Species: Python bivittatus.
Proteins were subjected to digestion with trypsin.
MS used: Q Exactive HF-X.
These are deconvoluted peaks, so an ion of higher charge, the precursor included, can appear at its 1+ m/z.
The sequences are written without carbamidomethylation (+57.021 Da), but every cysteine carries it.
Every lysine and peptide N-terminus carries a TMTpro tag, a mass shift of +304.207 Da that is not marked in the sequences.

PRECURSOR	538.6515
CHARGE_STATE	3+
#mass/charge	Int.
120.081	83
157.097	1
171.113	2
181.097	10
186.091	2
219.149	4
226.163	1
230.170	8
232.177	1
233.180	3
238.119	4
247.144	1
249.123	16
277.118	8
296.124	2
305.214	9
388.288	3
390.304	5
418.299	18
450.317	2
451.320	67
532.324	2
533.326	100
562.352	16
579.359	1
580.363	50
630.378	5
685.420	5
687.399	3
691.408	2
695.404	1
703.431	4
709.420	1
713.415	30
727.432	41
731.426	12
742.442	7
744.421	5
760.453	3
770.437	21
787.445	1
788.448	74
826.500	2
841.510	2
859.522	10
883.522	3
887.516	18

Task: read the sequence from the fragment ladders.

Given a precursor m/z of 538.6515 and a charge of 3+, the neutral mass equals 1612.933 Da.

Starting from water plus a proton (19.018), the y series reads from the C-terminus:
y1 451.320: +432.302 = K(+304.21)
y2 580.363: +129.043 = E
y3 727.432: +147.069 = F
y4 826.500: +99.068 = V
y5 883.522: +57.022 = G
Final y -> MH+: 730.42 = an unresolved gap

b series, reading in from the N-terminus, initial value a proton (1.007):
b1 418.299: +417.292 = L/I with the terminal +304.21
b2 533.326: +115.027 = D
b3 630.378: +97.052 = P
b4 731.426: +101.048 = T
b5 788.448: +57.022 = G
b6 887.516: +99.068 = V
Remainder from the last b ion to MH+ minus water: 708.41 = an unresolved gap

The matched sequence, LDPTGVFEK, has a theoretical mass of 1612.932 Da. Telling L from I takes more than these masses.

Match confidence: firm, 99%
Fragment ions: y1 = 451.320; y1 2+ = 226.163; y2 = 580.363; y3 = 727.432; y4 = 826.500; y5 = 883.522; b1 = 418.299; b2 = 533.326; b3 = 630.378; b4 = 731.426; b5 = 788.448; b6 = 887.516; y2-H2O = 562.352; y3-H2O = 709.420; b4-H2O = 713.415; b5-H2O = 770.437; a1 = 390.304; a4 = 703.431; a5 = 760.453; a6 = 859.522; int(GV) = 157.097; int(VF-CO) = 219.149; int(VF) = 247.144; int(FE-CO) = 249.123; int(FE) = 277.118; Imm-F = 120.081; intact tag = 305.214